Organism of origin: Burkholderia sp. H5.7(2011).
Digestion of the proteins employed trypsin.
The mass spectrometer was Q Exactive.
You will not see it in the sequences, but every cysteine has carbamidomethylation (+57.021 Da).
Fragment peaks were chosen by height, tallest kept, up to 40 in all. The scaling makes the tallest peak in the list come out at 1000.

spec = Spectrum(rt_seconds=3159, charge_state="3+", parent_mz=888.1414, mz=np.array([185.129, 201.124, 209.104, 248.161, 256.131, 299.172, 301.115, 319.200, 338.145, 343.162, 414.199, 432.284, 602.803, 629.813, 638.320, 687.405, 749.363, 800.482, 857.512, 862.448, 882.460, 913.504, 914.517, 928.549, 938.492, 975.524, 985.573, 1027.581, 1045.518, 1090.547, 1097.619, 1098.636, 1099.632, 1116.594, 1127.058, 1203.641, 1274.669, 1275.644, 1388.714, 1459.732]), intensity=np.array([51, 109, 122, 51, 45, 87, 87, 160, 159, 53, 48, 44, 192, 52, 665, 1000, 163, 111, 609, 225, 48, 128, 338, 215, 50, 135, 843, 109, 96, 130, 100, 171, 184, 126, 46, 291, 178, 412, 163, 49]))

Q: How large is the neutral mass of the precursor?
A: 2661.402 Da, found by subtracting 1.00728 from the m/z and multiplying the difference by 3.

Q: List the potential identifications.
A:
1. AHEPNSLLLDNALASMGAGLPSAIATK (99%)

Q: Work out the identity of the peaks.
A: 248.161: y2 +TK, 319.200: y3 +A, 432.284: y4 +I, 687.405: y7 +PSA, 800.482: y8 +L, 857.512: y9 +G, 928.549: y10 +A, 985.573: y11 +G, 1116.594: y12 +M, 1203.641: y13 +S, 1274.669: y14 +A, 209.104: b2 +AH, 338.145: b3 +E, 749.363: b7, 862.448: b8 +L, 975.524: b9 +L, 1090.547: b10 +D, 602.803: b11^2 +N, 1275.644: b12 +A, 638.320: b12^2, 1388.714: b13 +L, 1459.732: b14 +A, 629.813: b12-NH3^2, 882.460: precursor-NH3^3, 185.129: int AL, 201.124: int SL, 256.131: int PSA, 299.172: int NAL, 301.115: int DNA, 343.162: int LDN, 414.199: int LDNA

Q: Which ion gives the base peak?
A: m/z 687.405 is y7: the last 7 residues (PSAIATK), charge 1+.

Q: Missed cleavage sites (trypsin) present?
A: There are none.

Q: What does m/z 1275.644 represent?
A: The ion b12 accounts for m/z 1275.644: the first 12 residues (AHEPNSLLLDNA), charge 1+.